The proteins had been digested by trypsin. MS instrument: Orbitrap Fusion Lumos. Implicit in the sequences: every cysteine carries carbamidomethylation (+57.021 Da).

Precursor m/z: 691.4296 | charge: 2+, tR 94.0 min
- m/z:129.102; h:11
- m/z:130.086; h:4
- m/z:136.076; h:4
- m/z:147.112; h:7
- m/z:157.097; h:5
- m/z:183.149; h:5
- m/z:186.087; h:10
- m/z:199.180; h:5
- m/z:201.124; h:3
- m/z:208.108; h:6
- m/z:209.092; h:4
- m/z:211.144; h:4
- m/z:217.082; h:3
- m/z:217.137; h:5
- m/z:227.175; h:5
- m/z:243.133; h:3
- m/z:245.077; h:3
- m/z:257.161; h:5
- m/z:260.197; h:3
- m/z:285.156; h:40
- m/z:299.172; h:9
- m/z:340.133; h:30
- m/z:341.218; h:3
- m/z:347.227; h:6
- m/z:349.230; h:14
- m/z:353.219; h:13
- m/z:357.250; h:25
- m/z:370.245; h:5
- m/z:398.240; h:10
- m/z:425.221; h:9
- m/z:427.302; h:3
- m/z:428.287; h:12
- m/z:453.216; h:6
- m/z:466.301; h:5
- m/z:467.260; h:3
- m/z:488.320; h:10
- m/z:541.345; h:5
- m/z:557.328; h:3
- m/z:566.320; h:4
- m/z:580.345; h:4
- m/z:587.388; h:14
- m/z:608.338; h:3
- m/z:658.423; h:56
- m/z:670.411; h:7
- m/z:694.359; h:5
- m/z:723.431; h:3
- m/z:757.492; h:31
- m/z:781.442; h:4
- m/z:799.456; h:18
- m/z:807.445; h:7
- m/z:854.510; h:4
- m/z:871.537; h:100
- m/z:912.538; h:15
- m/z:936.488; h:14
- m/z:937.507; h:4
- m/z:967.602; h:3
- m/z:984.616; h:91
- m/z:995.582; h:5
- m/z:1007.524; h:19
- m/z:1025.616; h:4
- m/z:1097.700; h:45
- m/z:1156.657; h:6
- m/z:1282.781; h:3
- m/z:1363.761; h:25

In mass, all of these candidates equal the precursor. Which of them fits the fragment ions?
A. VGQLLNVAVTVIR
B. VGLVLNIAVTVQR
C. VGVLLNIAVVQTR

(A)

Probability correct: 99%
Fragment assignments:
  129.102 a2
  157.097 b2
  186.087 int(GQ)
  199.180 int(LL-CO)
  201.124 int(VT)
  227.175 int(LL)
  257.161 a3
  285.156 b3
  299.172 int(GQL)
  341.218 int(LLN)
  370.245 y3-NH3
  398.240 b4
  488.320 y4
  587.388 y5
  608.338 b6-NH3
  658.423 y6
  757.492 y7
  854.510 y8-NH3
  871.537 y8
  967.602 y9-NH3
  984.616 y9
  995.582 b10
  1097.700 y10
  1282.781 y12
Probable co-eluting peptide: QPMLLELEAPLK (2+), giving y1 147.112, y2 260.197, y3 357.250, y4 428.287, y5 557.328, y6 670.411, y7 799.456, y8 912.538, y9 1025.616, y10 1156.657